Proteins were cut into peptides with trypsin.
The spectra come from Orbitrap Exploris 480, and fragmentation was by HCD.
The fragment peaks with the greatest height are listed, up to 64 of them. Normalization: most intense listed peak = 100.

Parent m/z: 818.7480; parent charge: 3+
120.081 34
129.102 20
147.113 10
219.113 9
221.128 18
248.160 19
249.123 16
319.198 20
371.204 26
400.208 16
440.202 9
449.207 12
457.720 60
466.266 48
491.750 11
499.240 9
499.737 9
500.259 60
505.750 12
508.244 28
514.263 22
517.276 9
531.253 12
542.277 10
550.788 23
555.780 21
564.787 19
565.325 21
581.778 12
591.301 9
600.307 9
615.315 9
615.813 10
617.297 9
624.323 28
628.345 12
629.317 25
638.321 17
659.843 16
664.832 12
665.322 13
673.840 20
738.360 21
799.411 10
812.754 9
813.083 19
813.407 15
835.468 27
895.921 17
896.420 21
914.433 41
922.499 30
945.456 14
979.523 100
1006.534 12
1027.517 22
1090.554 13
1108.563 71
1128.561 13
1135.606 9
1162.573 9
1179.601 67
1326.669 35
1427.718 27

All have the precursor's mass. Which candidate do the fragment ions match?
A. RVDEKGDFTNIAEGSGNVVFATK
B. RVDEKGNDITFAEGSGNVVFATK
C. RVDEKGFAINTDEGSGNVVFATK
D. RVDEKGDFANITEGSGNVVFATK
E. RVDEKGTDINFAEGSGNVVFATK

The answer is B, RVDEKGNDITFAEGSGNVVFATK.

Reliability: 99%
Matched peaks: 120.081 is b2-NH3 2+, 129.102 is y1-H2O, 147.113 is y1, 219.113 is internal-FA, 221.128 is internal-TF-CO, 248.160 is y2, 249.123 is internal-TF, 319.198 is y3, 371.204 is b3, 400.208 is b7 2+, 449.207 is b8-NH3 2+, 457.720 is b8 2+, 466.266 is y4, 505.750 is b9-NH3 2+, 514.263 is b9 2+, 555.780 is b10-H2O 2+, 564.787 is b10 2+, 628.345 is b5, 629.317 is b11-H2O 2+, 638.321 is b11 2+, 664.832 is b12-H2O 2+, 665.322 is b12-NH3 2+, 673.840 is b12 2+, 738.360 is b13 2+, 799.411 is b7, 835.468 is y8, 895.921 is b17 2+, 896.420 is b8-H2O, 914.433 is b8, 922.499 is y9, 945.456 is b18 2+, 979.523 is y10, 1027.517 is b9, 1090.554 is y11-H2O, 1108.563 is y11, 1128.561 is b10, 1162.573 is y12-NH3, 1179.601 is y12, 1326.669 is y13, 1427.718 is y14